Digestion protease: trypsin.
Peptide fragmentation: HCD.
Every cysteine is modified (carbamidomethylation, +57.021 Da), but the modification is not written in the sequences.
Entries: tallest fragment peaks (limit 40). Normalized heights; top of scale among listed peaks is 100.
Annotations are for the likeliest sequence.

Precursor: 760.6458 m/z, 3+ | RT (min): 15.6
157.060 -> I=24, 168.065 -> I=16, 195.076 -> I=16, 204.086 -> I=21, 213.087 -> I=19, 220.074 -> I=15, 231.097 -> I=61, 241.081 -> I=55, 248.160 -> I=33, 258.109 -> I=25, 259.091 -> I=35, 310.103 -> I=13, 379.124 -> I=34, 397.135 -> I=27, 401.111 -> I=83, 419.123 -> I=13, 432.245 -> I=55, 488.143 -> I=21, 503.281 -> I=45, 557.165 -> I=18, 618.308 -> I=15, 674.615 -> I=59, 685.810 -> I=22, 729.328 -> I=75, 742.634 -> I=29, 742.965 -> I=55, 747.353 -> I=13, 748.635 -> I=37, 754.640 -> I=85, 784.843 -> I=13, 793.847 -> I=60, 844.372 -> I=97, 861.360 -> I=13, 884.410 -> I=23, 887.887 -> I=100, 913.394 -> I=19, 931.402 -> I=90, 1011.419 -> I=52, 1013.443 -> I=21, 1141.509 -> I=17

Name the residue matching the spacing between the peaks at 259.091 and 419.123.
The residue matching the gap of 160.032 is cysteine (C) with carbamidomethylation, residue mass 160.031.

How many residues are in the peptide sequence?
A total of 20 residues.

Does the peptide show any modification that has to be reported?
No, none to report.

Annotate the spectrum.
248.160,y2+
432.245,y4+
503.281,y5+
618.308,y6+
747.353,y7+
884.410,y8+
1013.443,y9+
1141.509,y10+
685.810,y12++
729.328,y13++
793.847,y14++
844.372,y15++
887.887,y16++
931.402,y17++
1011.419,y18++
674.615,y18+++
259.091,b2+
419.123,b3+
784.843,y14-H2O++
241.081,b2-H2O+
401.111,b3-H2O+
488.143,b4-H2O+
231.097,a2+
754.640,parent-H2O+++
258.109,int QE

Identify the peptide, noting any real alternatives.
EECSSTESTQQEHEDAPSTK, secure